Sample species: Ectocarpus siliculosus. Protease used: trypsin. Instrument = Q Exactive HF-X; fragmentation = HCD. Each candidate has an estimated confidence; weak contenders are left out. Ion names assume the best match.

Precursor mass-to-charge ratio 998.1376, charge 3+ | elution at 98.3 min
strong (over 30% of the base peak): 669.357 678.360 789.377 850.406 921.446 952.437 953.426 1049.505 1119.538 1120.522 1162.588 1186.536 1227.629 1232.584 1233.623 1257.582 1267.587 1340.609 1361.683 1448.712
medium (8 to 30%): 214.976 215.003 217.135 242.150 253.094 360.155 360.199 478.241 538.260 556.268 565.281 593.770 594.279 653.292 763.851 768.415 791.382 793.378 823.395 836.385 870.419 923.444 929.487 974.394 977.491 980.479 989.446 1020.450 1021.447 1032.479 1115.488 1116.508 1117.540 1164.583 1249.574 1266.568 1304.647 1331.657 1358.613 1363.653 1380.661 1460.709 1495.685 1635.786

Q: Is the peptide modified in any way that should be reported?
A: Modifications to report: none.

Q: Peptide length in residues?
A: Number of residues: 29.

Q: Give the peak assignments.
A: 478.241 = y4, 565.281 = y5 +S, 678.360 = y6 +L, 793.378 = y7 +D, 850.406 = y8 +G, 921.446 = y9 +A, 1049.505 = y10 +Q, 1162.588 = y11 +L, 1233.623 = y12 +A, 1304.647 = y13 +A, 1361.683 = y14 +G, 1448.712 = y15 +S, 253.094 = b2 +DH, 538.260 = b5 +SVV, 653.292 = b6 +D, 823.395 = b8 +GL, 952.437 = b9 +E, 1115.488 = b10 +Y, 1186.536 = b11 +A, 593.770 = b11++, 1257.582 = b12 +A, 1358.613 = b13 +T, 1032.479 = y10-NH3, 1340.609 = b13-H2O, 763.851 = b14-H2O++, 1249.574 = b25-NH3++, 242.150 = internal-LQ

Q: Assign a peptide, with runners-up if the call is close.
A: DHSVVDGLEYAATWSGAALQAGDLSTAMR (0.99)

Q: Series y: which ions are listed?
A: y4, y5, y6, y7, y8, y9, y10, y11, y12, y13, y14 and y15.

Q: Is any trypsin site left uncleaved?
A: No missed cleavages.

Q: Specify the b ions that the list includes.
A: b2, b5, b6, b8, b9, b10, b11, b12 and b13.